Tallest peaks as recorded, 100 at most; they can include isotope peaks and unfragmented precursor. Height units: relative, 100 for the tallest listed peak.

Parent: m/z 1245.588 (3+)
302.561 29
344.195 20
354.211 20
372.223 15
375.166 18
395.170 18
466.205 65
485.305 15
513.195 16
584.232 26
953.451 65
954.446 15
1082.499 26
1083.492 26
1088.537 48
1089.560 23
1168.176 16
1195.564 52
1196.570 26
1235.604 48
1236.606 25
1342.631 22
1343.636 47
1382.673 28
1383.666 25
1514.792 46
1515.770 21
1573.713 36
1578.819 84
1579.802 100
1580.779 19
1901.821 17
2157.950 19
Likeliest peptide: AGHEAPYNIELFSGSPDDANAPVFFNGAM(ox)DVLQPK [probable]
Modified residues: oxidation on M29; Matched intensity: 71%; Protein match: Sugar ABC transporter substrate-binding protein (xylF, A0A4Y4BA09); Precursor neutral mass: 3733.742 Da
Interpreted peaks:
372.22,y3
485.31,y4
1088.54,y10
1235.60,y11
1382.67,y12
1578.82,y14
395.17,b4
466.21,b5
953.45,b9
1082.50,b10
1195.56,b11
1342.63,b12
1573.71,b15
354.21,y3-H2O
1514.79,y14-CH4SO
344.20,internal PVF
375.17,internal PYN
513.20,internal PDDAN
584.23,internal PDDANA
954.45,b9 isotope
1196.57,b11 isotope
1236.61,y11 isotope
1383.67,y12 isotope

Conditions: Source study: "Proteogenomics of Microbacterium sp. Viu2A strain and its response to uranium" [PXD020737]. organism=Microbacterium sp. Sample details: strain: Viu2A. Digest: trypsin. Instrument: Q Exactive HF.